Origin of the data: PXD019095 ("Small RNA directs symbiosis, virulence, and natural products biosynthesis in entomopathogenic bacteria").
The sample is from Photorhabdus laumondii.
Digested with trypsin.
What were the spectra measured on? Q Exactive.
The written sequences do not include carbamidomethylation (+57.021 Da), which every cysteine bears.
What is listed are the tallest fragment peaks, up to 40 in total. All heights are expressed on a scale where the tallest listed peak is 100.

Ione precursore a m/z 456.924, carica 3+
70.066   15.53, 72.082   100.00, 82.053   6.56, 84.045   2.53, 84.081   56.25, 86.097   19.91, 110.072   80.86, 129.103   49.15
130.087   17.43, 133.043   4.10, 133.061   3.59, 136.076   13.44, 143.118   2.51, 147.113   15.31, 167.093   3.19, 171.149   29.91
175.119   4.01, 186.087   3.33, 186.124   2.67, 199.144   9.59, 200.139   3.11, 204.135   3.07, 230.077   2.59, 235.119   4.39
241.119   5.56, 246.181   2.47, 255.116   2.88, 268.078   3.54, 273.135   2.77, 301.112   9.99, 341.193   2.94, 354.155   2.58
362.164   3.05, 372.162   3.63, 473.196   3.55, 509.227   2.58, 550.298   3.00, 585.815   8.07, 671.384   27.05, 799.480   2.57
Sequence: VVANDAKPSQAIR - fairly confident, 90%
Elemental formula: C58H101N19O19
Calculated monoisotopic mass: 1367.7521 Da
Protein match: Phosphate acyltransferase (plsX, Q7N383)
Location: 68-80
Organism: Photorhabdus laumondii
Residues the ladder does not order: N4-A6, P8-I12
Identified fragments: 70.066 = imm(P), 72.082 = imm(V), 84.045 = imm(Q-NH3), 84.081 = imm(K-NH3), 86.097 = imm(L/I), 171.149 = a2, 175.119 = y1, 186.087 = internal AN, 199.144 = b2, 200.139 = internal AK, 230.077 = internal ND, 301.112 = internal AND, 550.298 = y10++, 585.815 = y11++, 671.384 = y6, 799.480 = y7